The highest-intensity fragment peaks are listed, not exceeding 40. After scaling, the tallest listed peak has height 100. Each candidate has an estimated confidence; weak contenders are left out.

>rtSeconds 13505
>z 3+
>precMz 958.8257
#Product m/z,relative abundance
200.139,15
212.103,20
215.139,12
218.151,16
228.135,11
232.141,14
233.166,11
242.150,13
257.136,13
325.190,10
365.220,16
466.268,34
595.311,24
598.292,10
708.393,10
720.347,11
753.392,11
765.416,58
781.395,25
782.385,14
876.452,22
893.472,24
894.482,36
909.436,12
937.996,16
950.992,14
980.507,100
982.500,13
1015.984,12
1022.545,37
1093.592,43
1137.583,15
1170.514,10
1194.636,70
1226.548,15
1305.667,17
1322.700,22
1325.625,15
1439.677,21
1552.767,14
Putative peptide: LGVTC[Carbamidomethyl]IHIQN[Deamidated]GMNLQTLSQGLETFAK
Confidence in the match: confident
Modifications: carbamidomethylation on C5 and deamidation on N10
Theoretical neutral mass: 2873.4416 Da
From protein: Magnesium-dependent phosphatase 1 (MDP1, Q86V88)
Protein positions: 134-159
Taxon: Homo sapiens
Neutral mass: 2873.455 Da
Order not shown by the fragments: L1-H7, G11-M12, A25-K26
Peaks accounted for: 200.139 is y2-H2O, 215.139 is internal TL, 218.151 is y2, 228.135 is internal NL, 242.150 is internal IQ, 365.220 is y3, 466.268 is y4, 595.311 is y5, 708.393 is y6, 720.347 is b13^2, 765.416 is y7, 781.395 is b7, 876.452 is y8-NH3, 893.472 is y8, 894.482 is b8, 980.507 is y9, 982.500 is b18-H2O^2, 1022.545 is b9, 1093.592 is y10, 1137.583 is b10, 1194.636 is y11, 1305.667 is y12-NH3, 1322.700 is y12, 1325.625 is b12, 1439.677 is b13, 1552.767 is b14

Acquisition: The sample comes from Homo sapiens. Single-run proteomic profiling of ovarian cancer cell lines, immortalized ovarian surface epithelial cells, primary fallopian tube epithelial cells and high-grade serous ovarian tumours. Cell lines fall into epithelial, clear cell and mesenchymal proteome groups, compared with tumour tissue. Conditions of this sample: material: cell line; strain: JHOS4. Digestion of the proteins employed trypsin. The data were collected using HCD fragmentation.